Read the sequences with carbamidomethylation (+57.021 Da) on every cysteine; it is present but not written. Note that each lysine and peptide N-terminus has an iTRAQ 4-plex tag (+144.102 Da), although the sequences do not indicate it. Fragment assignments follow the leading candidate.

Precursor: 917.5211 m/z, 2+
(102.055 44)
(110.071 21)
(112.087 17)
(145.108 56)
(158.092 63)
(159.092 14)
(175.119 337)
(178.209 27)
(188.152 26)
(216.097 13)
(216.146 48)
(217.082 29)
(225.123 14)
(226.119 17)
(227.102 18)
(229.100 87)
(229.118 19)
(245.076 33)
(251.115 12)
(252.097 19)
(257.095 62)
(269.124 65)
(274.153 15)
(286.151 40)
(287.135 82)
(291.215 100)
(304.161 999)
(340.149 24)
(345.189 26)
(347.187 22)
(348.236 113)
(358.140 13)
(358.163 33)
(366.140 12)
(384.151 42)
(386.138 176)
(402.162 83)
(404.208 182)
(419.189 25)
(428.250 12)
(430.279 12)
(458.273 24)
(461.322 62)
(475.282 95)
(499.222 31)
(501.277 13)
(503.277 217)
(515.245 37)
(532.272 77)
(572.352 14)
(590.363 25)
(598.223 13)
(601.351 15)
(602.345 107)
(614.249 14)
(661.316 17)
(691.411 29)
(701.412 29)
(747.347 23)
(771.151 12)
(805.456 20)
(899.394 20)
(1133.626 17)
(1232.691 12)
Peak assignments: 291.215 -> y1, 348.236 -> y2, 461.322 -> y3, 590.363 -> y4, 691.411 -> y5, 805.456 -> y6, 1133.626 -> y10, 1232.691 -> y11, 216.146 -> b1, 347.187 -> b2, 404.208 -> b3, 503.277 -> b4, 602.345 -> b5, 701.412 -> b6, 572.352 -> y4-H2O, 188.152 -> a1, 475.282 -> a4, 102.055 -> imm(E), 145.108 -> whole tag
Call: AMGVVVATGVNTEIGK
ID confidence: almost certain
Could also be: none close
Modified residues: only the fixed ones | Precursor mass error: +0.2 ppm | Share of listed intensity explained: 31% | Bonds covered: 12 of 15 | Order not fixed by the main ion series: A7-V10

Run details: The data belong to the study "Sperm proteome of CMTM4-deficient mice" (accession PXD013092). The sample was sourced from Mus musculus. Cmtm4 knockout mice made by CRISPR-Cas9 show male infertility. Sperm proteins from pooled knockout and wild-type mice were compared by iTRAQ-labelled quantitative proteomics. Sample conditions: material: sperm; itraq mix: Cmtm4 knockout and wild type. Digested with trypsin. The instrument in this experiment was Q Exactive.